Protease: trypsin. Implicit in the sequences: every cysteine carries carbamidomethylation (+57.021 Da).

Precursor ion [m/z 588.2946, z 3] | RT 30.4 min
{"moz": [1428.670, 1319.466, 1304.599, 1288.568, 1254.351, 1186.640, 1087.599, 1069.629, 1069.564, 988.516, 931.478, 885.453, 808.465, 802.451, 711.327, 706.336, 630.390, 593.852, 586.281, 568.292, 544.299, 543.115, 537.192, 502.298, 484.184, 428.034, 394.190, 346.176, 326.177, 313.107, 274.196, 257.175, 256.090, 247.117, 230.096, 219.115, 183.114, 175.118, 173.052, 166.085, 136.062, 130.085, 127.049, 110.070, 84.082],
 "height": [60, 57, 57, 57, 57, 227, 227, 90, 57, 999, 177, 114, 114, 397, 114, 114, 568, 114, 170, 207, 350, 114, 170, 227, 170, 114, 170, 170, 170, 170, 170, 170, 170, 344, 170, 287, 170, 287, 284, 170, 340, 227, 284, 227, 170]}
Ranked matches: {"GDASVM[Oxidation]VVGEGDKVEVR": "99%"}
Theoretical neutral mass: 1761.8567 Da
Bonds covered: 10 of 16
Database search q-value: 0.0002
Order not shown by the fragments: G1-D2, A3-M6, G11-D12, V14-E15
Ion assignments:
175.118,y1
274.196,y2
502.298,y4
630.390,y5
802.451,y7
931.478,y8
988.516,y9
1087.599,y10
544.299,y10++
1186.640,y11
173.052,b2
1069.564,y10-H2O
313.107,b4-H2O
346.176,internal-VM[Oxidation]V
84.082,immonium K-NH3